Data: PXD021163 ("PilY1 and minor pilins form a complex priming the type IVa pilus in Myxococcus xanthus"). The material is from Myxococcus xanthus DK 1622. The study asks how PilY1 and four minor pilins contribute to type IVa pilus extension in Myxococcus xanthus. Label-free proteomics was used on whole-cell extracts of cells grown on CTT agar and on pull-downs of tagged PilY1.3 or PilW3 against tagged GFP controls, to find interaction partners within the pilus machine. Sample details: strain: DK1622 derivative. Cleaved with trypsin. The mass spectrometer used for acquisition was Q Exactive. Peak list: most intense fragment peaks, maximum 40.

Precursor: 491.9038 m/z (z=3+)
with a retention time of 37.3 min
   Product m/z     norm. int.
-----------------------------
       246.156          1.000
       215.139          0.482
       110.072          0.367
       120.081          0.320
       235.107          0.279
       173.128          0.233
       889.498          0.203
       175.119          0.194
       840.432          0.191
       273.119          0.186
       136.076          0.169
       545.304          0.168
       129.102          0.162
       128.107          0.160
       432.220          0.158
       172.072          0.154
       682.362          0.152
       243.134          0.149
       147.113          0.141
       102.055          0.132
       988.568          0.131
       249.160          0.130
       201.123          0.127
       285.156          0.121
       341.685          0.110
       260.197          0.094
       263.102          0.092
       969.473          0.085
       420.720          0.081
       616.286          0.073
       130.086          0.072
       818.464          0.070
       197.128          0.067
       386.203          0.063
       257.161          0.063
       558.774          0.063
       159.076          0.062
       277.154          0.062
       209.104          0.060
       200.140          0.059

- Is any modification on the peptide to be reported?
  No, nothing to report.

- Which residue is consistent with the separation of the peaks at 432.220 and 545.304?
  Gap 113.084: leucine or isoleucine (L/I), residue mass 113.084.

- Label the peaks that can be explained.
  175.119 y1, 246.156 y2, 432.220 y4, 545.304 y5, 682.362 y6, 341.685 y6++, 840.432 y8, 420.720 y8++, 969.473 y9, 558.774 y10++, 616.286 y11++, 243.134 b2, 215.139 a2, 159.076 internal GT, 235.107 internal DF-CO, 263.102 internal DF, 102.055 imm. E, 110.072 imm. H, 120.081 imm. F

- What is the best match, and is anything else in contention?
  1) LEDFEGTHIADAR	99%

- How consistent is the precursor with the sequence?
  Against the calculated m/z of 491.9038, the error is 0.0 ppm.